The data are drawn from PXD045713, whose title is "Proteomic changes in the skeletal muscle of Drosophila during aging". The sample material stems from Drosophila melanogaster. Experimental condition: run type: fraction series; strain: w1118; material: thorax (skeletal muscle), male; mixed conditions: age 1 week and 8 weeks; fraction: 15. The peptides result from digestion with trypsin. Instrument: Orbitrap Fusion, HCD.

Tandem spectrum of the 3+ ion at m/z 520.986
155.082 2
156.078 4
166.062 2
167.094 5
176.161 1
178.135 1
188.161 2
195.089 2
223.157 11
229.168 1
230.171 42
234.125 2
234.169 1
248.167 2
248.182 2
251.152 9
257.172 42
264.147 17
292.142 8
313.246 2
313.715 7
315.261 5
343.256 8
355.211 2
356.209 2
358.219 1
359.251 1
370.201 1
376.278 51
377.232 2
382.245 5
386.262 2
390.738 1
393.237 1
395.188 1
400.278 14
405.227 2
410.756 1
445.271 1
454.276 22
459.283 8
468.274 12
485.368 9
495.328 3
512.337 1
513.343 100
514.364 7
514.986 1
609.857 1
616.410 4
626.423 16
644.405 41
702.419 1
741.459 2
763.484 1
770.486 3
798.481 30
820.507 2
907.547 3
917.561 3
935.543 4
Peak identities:
ion	m/z
y1 +K(tmt)	376.278
y2 +H	513.343
y2++	257.172
y3 +I	626.423
y3++	313.715
y4 +H	763.484
y4++	382.245
y5 +G	820.507
y5++	410.756
y6 +P	917.561
y6++	459.283
y9++ +GIM	609.857
b1 +(tmt)-I	343.256
b2 +G	400.278
b4 +IM	644.405
b5 +P	741.459
b6 +G	798.481
b7 +H	935.543
b7++	468.274
y1-NH3	359.251
y2-H2O	495.328
a1	315.261
a3	485.368
a4	616.410
a6	770.486
a7	907.547
precursor-H2O+++	514.986
int PG	155.082
int GH-CO	167.094
int GH	195.089
int HI-CO	223.157
int HI	251.152
int PGH	292.142
int PGHI	405.227
intact tag	230.171
Sequence: (tmt)-IGIMPGHIHK(tmt) [99%]
Modifications: a TMT 6/10/11-plex tag on the N-terminus and a TMT 6/10/11-plex tag on K10
Elemental formula: C66[13C]8H123N17[15N]2O15S
Share of listed intensity explained: 85%
Bond coverage: 8 of 9
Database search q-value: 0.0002
Organism: Drosophila melanogaster
Residues the ladder does not order: I3-M4